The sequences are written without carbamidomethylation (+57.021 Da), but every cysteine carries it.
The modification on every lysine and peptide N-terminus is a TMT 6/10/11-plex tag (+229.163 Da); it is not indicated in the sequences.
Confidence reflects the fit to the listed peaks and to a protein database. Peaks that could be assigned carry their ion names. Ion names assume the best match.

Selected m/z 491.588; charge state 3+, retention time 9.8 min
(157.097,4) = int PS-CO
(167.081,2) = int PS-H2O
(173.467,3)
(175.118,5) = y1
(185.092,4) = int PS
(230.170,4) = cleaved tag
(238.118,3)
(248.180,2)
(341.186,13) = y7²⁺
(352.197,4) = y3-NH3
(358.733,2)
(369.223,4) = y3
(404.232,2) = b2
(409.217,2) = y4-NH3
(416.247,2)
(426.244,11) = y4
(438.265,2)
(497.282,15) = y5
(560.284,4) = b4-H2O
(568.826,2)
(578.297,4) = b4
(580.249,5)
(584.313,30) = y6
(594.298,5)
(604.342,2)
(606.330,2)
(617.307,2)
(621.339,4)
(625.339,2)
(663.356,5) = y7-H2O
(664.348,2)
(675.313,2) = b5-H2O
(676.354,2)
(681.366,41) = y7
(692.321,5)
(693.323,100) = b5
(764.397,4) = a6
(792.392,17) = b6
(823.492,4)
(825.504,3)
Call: SSSSDVPSAGPPR, confident, 99%
Modified residues: only the fixed ones
Chemical formula: C58[13C]4H102N17[15N]O23
Calculated monoisotopic mass: 1471.7470 Da
Matched intensity: 84%
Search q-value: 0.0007
Measured neutral mass: 1471.742 Da

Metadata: The sample was taken from Thermochaetoides thermophila. The sample: strain: CGMCC 3.17990; material: mycelium; medium: CCM medium; time: 3 days growth; temperature: 30, 50 and 55 °C mixed in one TMT set; fraction: 11. Digestion of the proteins employed trypsin. The instrument in this experiment was Q Exactive Plus; ions were fragmented by HCD.